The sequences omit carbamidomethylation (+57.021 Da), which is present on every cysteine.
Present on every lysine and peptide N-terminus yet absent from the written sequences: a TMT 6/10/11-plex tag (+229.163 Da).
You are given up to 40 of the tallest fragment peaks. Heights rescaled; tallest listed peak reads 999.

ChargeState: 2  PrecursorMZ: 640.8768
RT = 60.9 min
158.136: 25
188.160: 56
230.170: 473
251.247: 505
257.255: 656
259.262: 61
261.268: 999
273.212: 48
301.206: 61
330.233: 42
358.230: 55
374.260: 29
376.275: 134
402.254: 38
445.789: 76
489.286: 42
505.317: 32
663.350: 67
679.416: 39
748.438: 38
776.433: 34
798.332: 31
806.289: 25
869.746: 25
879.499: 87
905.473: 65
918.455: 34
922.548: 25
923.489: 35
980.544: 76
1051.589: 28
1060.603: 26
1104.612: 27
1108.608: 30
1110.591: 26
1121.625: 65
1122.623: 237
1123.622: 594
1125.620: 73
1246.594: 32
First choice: ATSSSLEK (more likely than not)
Observed mass: 1279.739 Da
Identified fragments: 376.275 [y1+] | 505.317 [y2+] | 879.499 [y6+] | 980.544 [y7+] | 301.206 [b1+] | 402.254 [b2+] | 489.286 [b3+] | 663.350 [b5+] | 776.433 [b6+] | 905.473 [b7+] | 273.212 [a1+] | 374.260 [a2+] | 748.438 [a6+] | 230.170 [tag ion]

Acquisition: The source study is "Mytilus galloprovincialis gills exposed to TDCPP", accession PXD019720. The specimen is from Mytilus galloprovincialis. The sample: run type: fraction series; material: gills; mixed conditions: control, solvent control (acetone) and TDCPP 10 µg/L at 7 and 28 days; extract: high pH reversed-phase peptide fraction; fraction: fraction 4. Proteins were proteolysed with trypsin. Measurements were performed with LTQ Orbitrap Elite as the instrument.